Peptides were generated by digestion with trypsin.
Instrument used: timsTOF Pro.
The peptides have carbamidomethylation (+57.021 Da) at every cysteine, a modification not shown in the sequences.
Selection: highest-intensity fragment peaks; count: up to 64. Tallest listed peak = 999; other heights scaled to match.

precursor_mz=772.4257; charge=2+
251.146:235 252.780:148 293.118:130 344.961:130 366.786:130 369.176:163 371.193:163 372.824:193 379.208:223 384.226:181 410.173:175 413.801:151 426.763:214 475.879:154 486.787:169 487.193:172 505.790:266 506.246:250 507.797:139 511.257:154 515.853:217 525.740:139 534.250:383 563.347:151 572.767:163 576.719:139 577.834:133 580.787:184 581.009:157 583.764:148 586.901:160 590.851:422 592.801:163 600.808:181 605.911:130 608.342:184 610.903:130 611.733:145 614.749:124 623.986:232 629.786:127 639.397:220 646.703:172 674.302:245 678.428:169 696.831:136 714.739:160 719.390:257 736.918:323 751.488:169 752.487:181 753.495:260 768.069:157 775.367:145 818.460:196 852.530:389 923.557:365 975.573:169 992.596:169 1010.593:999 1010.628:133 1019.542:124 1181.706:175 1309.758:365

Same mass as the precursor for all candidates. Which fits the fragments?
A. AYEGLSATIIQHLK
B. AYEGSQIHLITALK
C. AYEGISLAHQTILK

The peptide is AYEGLSATIIQHLK (A). Counting the matched b and y ions gives 10 for A, 3 for B and 6 for C.

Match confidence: firm
Peak identities:
internal IQH	379.208
y(7)^2	426.763
b(5)	534.250
y(11)^2	590.851
b(7)-H2O	674.302
y(13)^2	736.918
y(6)	751.488
b(8)-H2O	775.367
y(7)	852.530
y(8)	923.557
y(9)-H2O	992.596
y(9)	1010.593
b(10)	1019.542
y(12)	1309.758